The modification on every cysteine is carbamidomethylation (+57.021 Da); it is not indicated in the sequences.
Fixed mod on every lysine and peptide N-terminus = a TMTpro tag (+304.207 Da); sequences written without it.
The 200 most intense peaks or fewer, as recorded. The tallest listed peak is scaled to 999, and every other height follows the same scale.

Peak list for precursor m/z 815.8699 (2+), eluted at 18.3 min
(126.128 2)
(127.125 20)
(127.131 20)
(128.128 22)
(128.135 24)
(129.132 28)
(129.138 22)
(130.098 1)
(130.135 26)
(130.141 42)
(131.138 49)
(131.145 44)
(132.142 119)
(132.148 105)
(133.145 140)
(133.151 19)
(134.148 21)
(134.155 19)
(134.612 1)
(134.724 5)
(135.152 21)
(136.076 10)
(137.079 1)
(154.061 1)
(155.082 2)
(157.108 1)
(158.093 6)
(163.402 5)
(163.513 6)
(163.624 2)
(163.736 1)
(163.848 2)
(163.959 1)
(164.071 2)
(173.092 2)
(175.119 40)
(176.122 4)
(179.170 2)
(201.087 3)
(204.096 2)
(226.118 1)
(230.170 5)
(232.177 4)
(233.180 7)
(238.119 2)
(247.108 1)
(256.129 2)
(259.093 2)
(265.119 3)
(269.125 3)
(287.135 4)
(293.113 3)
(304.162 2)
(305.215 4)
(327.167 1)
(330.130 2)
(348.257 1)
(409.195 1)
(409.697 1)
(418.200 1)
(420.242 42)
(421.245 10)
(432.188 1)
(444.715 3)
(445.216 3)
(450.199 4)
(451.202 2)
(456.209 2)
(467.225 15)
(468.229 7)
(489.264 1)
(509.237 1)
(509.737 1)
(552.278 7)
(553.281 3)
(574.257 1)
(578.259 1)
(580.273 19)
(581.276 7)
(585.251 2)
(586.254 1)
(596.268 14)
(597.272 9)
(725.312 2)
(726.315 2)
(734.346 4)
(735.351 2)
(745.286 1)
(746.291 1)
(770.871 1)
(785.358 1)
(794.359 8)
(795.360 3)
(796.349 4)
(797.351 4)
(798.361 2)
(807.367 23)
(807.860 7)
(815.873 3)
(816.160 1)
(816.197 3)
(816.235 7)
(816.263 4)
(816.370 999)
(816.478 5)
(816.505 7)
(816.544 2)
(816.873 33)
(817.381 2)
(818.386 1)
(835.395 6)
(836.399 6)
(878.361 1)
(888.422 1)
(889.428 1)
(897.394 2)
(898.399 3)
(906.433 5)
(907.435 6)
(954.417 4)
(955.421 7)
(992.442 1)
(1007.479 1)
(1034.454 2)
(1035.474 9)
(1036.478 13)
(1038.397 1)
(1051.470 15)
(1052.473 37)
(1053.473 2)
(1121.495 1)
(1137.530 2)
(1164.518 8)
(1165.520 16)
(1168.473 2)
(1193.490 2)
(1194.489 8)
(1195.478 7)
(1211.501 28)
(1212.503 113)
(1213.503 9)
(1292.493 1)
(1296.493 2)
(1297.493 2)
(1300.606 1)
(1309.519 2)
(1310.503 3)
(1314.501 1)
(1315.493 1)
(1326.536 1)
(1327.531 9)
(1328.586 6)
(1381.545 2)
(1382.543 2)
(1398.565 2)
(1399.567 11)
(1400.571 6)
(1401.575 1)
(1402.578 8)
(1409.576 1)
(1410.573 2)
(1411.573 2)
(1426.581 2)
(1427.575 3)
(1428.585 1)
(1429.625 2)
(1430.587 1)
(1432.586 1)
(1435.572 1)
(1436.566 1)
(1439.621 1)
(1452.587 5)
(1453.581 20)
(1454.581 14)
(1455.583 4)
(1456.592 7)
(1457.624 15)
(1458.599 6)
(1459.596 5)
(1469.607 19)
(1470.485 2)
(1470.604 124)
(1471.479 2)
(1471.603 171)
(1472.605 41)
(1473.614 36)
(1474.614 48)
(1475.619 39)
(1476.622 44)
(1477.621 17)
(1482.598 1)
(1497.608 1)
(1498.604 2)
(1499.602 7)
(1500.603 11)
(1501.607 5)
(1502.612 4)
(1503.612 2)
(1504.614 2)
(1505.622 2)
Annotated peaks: y1 175.12, y2 304.16, y3 467.23, y4 596.27, y5 725.31, y6 796.35, y7 897.39, y8 954.42, y9 1051.47, y10 1211.50, b1 420.24, b2 580.27, b4 734.35, b5 835.40, b6 906.43, b7 1035.47, b8 1164.52, y1-H2O 157.11, y1-NH3 158.09, y2-NH3 287.14, y3-NH3 450.20, y4-H2O 578.26, y10-H2O 1193.49, b6-H2O 888.42, a2 552.28, a7 1007.48, precursor²⁺ 815.87, int. PGT-H2O 238.12, int. PGT 256.13, int. PGTA 327.17, int. AEE 330.13, int. PGTAE 456.21, int. PGTAEE 585.25, Imm-Y 136.08, whole tag 305.22, reporter ion 126.13, reporter ion 127.13, reporter ion 127.13, reporter ion 128.13, reporter ion 128.14, reporter ion 129.13, reporter ion 129.14, reporter ion 130.14, reporter ion 130.14, reporter ion 131.14, reporter ion 131.15, reporter ion 132.14, reporter ion 132.15, reporter ion 133.15, reporter ion 133.15, reporter ion 134.15, reporter ion 134.16, reporter ion 135.15, Imm-Y+i 137.08, y1+i 176.12, b1+i 421.25, y3-NH3+i 451.20, y3+i 468.23, a2+i 553.28, b2+i 581.28, int. PGTAEE+i 586.25, y4+i 597.27, b4+i 735.35, b5+i 836.40, b6-H2O+i 889.43, b6+i 907.44
Best hit: DCPGTAEEYER
Conf.: confident
Modified residues: only the fixed ones | Elemental formula: C61[13C]7H104N16[15N]2O26S | Monoisotopic mass: 1629.7265 Da | Intensity explained: 33% | Cleavages seen: 10 of 10 | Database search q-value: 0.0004 | Protein match: Cytoplasmic FMR1-interacting protein 2 (Cyfip2, Q5SQX6) | Residues: 426-436 | Precursor neutral mass: 1629.725 Da | Stretches of unproven order: none

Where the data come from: The sample material stems from Mus musculus. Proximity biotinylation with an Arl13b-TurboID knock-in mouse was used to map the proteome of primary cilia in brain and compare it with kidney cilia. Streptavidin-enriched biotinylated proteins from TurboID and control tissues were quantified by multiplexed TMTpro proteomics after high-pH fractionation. Experimental condition: extract: streptavidin-enriched biotinylated proteins; fraction: fraction 1. Proteins were digested with trypsin. Dissociation method: HCD.